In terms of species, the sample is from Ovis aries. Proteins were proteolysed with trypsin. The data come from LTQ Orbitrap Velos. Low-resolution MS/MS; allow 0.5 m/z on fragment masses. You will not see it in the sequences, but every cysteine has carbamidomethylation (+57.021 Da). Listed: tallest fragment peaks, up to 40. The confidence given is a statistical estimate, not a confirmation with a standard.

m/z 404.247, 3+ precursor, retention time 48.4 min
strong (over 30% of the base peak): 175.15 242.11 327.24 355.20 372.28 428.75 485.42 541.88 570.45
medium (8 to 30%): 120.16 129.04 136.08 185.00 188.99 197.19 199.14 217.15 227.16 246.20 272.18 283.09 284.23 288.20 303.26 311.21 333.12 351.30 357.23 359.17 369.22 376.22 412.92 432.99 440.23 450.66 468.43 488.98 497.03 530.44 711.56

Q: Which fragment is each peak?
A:
175.15 y1
372.28 y6++
428.75 y7++
485.42 y8++
541.88 y9++
570.45 y10++
129.04 b2
242.11 b3
355.20 b4
468.43 b5
412.92 b8++
327.24 a4
272.18 y4++ or y2-H2O

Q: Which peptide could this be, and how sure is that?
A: AGLLLLSRPDR
How sure: firm, 99%

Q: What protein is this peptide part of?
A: Inter-alpha-trypsin inhibitor heavy chain H4 (JEQ12_008387, A0A835ZW72), residues 806 to 816; number of other genes with the same peptide: 1.

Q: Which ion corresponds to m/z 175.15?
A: The peak at m/z 175.15 is the ion y1, which here means the last residue (R), charge 1+.

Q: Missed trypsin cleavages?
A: Missed sites: 0.

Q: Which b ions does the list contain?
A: b2, b3, b4, b5 and b8.